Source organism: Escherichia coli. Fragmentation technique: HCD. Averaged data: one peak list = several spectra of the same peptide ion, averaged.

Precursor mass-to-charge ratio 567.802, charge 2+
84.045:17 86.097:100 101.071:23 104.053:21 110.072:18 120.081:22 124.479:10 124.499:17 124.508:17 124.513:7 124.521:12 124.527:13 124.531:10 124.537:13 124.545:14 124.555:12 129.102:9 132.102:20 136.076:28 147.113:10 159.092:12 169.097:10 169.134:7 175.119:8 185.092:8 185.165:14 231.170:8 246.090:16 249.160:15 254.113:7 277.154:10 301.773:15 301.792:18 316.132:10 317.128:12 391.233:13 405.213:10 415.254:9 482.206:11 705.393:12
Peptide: MNALLSNPFK
P(correct): 99%
Modified residues: none | Molecular formula: C51H83N13O14S | Calculated mass: 1133.5903 Da | Matched intensity: 36% | Residues whose order the peaks leave open: M1-N2, L5-N7, P8-F9
Ions assigned: 86.10: Imm-L/I, 104.05: Imm-M, 120.08: Imm-F, 129.10: y1-H2O, 147.11: y1, 246.09: b2, 277.15: y2-NH3, 317.13: b3, 391.23: y3, 705.39: y6